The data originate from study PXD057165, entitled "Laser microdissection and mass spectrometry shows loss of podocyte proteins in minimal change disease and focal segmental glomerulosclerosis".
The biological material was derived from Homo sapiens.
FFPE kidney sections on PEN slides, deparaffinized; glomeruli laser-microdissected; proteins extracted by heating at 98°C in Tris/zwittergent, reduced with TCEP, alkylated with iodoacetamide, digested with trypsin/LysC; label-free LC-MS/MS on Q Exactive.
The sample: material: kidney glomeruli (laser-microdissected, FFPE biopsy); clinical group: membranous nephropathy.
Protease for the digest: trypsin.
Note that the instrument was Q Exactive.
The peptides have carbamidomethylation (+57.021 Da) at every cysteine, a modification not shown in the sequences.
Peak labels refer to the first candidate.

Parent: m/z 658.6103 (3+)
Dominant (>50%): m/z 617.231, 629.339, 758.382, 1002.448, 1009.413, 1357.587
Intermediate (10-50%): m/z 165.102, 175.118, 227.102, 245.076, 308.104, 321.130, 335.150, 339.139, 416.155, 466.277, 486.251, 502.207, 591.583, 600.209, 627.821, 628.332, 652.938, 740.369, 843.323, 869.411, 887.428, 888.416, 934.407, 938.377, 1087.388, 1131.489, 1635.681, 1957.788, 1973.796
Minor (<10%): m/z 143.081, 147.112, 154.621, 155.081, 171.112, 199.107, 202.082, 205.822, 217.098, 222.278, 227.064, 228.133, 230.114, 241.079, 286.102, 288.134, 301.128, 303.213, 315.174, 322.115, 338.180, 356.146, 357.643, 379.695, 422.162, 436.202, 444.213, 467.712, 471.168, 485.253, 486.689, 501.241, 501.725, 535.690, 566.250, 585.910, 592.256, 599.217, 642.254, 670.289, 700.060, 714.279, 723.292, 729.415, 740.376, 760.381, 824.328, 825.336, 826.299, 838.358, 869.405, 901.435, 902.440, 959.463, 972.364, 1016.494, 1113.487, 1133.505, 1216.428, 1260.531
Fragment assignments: 147.112 -> y1; 303.213 -> y2; 466.277 -> y3; 629.339 -> y4; 315.174 -> y4^2; 758.382 -> y5; 379.695 -> y5^2; 887.428 -> y6; 444.213 -> y6^2; 1002.448 -> y7; 501.725 -> y7^2; 1131.489 -> y8; 566.250 -> y8^2; 1260.531 -> y9; 1357.587 -> y10; 1635.681 -> y12; 591.583 -> y13^3; 202.082 -> b2; 339.139 -> b3; 502.207 -> b4; 617.231 -> b5; 714.279 -> b6; 357.643 -> b6^2; 843.323 -> b7; 422.162 -> b7^2; 972.364 -> b8; 486.689 -> b8^2; 1087.388 -> b9; 1216.428 -> b10; 740.376 -> y5-H2O; 869.411 -> y6-H2O; 1113.487 -> y8-H2O; 670.289 -> y10-H2O^2; 321.130 -> b3-H2O; 322.115 -> b3-NH3; 599.217 -> b5-H2O; 600.209 -> b5-NH3; 826.299 -> b7-NH3; 535.690 -> b9-NH3^2; 652.938 -> parent-NH3^3; 1973.796 -> parent; 199.107 -> int PE-CO; 227.064 -> int ED-H2O; 227.102 -> int PE; 245.076 -> int ED; 301.128 -> int HY; 356.146 -> int PEE; 416.155 -> int HYD; 471.168 -> int DPEE
Suggested sequence: SNHYDPEEDEEYYRK, 0.99
PTMs: none
Formula: C85H116N22O33
Calculated mass: 1972.8075 Da
Explained intensity: 69%
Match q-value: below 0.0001
Source protein: Tight junction protein 1 (TJP1, Q07157)
Protein's organism: Homo sapiens